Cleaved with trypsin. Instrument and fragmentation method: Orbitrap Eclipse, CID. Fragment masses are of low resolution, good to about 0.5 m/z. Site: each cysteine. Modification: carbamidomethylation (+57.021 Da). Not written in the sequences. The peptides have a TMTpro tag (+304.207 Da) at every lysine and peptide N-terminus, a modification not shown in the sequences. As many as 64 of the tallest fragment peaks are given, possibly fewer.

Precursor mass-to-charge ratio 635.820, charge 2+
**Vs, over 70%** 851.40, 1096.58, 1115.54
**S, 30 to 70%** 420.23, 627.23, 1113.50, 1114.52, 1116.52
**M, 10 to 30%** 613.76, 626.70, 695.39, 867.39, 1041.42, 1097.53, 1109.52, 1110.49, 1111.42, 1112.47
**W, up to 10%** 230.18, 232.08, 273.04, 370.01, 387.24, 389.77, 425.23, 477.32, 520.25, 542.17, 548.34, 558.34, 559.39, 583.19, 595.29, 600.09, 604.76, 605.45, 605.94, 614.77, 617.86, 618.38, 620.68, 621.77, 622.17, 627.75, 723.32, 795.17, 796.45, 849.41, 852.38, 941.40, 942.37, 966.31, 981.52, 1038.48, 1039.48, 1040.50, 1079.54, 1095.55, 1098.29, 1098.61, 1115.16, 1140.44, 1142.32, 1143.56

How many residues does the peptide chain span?
The peptide is 9 residues long.

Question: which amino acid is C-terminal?
R = arginine.

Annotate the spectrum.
{"y6+": 723.32, "y8+ +GA": 851.40, "b1+ +D": 420.23, "b2+ +G": 477.32, "b3+ +A": 548.34, "b4+ +F": 695.39, "b5+ +T": 796.45, "b6+ +A": 867.39, "b7+ +N": 981.52, "b8+ +D": 1096.58, "y2-NH3+": 273.04, "y3-NH3+": 387.24, "y5-H2O+": 558.34, "b6-H2O+": 849.41, "b8-NH3+": 1079.54, "a3+": 520.25, "precursor-H2O++": 627.23, "y8+ isotope": 852.38, "b8+ isotope": 1097.53}

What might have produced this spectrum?
DGAFTANDR
Match probability: 0.99

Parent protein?
Xylose isomerase (xylA, A0ABY3WHP6), residues 103 to 111.

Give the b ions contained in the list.
b1, b2, b3, b4, b5, b6, b7 and b8.

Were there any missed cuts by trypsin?
None were missed.

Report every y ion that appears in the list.
y6 and y8.